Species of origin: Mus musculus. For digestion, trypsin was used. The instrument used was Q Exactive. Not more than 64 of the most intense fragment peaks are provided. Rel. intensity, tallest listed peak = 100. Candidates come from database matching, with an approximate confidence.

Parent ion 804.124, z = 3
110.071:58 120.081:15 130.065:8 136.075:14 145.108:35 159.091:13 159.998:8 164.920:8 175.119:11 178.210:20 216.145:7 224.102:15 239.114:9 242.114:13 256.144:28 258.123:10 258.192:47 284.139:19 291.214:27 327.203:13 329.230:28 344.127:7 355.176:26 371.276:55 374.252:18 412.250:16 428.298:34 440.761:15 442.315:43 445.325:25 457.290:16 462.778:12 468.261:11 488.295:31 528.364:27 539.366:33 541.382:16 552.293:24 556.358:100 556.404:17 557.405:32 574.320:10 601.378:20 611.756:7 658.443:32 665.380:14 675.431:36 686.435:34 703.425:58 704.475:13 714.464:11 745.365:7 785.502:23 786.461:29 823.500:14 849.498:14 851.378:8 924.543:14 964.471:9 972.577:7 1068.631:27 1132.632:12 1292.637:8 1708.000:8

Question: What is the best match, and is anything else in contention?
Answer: {"[iTRAQ4plex]-LLPAFHTPSGIPWALLNM[Oxidation]K[iTRAQ4plex]": "98%"}

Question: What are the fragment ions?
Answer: 110.071 H immonium | 120.081 F immonium | 145.108 intact tag | 159.091 W immonium | 224.102 int(PSG-H2O) | 242.114 int(PSG) | 258.192 b1 | 291.214 y1 | 355.176 int(PWA) | 371.276 b2 | 374.252 y2-CH4SO | 412.250 b6++ | 462.778 b7++ | 468.261 int(IPWA) | 488.295 y3-CH4SO | 539.366 b4 | 552.293 y3 | 574.320 b10-H2O++ | 601.378 y4-CH4SO | 658.443 a5 | 665.380 y4 | 686.435 b5 | 714.464 y5-CH4SO | 785.502 y6-CH4SO | 823.500 b6 | 849.498 y6 | 924.543 b7 | 1068.631 y8-CH4SO | 1132.632 y8

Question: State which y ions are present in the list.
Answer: y1, y3, y4, y6 and y8.

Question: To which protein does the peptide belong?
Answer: Mannosyl-oligosaccharide 1,2-alpha-mannosidase IA (Man1a1, P45700), residues 314 to 332 (not unique: other genes encoding it, 1).